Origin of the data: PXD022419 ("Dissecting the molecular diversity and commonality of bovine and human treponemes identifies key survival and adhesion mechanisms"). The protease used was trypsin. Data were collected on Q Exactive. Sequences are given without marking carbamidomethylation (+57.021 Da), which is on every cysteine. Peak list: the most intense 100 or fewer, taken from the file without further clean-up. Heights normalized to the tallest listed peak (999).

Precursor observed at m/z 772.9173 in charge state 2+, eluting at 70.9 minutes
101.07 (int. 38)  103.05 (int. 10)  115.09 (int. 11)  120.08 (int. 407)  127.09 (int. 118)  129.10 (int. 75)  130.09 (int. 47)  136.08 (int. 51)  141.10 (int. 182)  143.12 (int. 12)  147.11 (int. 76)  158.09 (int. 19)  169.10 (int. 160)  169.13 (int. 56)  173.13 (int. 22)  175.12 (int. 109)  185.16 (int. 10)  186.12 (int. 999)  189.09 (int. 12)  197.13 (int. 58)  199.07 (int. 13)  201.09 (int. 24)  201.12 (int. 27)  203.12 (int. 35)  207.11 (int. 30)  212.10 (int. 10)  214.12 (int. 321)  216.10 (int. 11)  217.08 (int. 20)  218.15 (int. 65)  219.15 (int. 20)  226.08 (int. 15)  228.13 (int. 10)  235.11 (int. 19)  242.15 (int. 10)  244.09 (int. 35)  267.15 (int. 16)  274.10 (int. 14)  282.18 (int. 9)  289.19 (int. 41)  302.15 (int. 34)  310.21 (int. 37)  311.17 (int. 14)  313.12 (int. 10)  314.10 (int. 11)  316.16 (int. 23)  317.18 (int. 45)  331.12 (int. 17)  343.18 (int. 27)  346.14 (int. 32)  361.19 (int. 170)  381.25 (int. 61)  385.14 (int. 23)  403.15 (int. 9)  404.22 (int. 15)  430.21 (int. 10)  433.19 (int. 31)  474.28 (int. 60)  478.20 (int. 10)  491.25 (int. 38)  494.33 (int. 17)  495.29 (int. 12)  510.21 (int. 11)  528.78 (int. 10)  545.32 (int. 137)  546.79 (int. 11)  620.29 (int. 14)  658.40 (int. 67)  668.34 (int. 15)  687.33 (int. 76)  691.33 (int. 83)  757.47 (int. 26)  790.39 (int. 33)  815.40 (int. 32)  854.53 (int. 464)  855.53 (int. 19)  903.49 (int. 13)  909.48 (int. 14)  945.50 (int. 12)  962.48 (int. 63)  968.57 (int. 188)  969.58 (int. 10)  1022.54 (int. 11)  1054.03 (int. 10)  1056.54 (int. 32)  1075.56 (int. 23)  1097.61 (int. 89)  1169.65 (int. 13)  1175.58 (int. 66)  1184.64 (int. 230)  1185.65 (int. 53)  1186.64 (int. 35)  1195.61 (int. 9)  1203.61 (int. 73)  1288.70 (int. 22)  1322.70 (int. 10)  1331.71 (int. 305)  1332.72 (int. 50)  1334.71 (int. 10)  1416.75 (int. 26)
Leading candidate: NVFSENPVIAIWR - 99%
Modifications: none
Chemical formula: C72H109N19O19
Precursor error: +3.5 ppm
Share of listed intensity explained: 67%
Bonds covered: 11 of 12
Ion assignments:
186.12	a2
854.53	y7
120.08	imm(F)
214.12	b2
1331.71	y11
1184.64	b11
968.57	y8
361.19	b3
545.32	y4
175.12	y1
1097.61	y9
658.40	y5
381.25	int(PVIA)
474.28	y3
197.13	int(PV)
169.13	int(PV-CO)
1185.65	b11+i
1332.72	y11+i
310.21	int(PVI)
244.09	int(EN)
207.11	int(FS-CO)
343.18	b3-H2O
757.47	y6
217.08	int(SE)
235.11	int(FS)
855.53	y7+i
158.09	y1-NH3
494.33	int(PVIAI)
331.12	int(SEN)
226.08	int(EN-H2O)
311.17	int(NPV)
199.07	int(SE-H2O)
189.09	int(SE-CO)
216.10	int(EN-CO)
969.58	y8+i
212.10	int(NP)
313.12	int(SEN-H2O)
430.21	b4-H2O
478.20	int(FSEN)
Likely interfering peptide: NVFFGIRPEDLQLVAESDAAK, 3+, precursor 773.74. Ions: y1 147.11, y2 218.15, y3 289.19, y4 404.22, y5 491.25, y6 620.29, y7 691.33, y8 790.39, b10 1175.58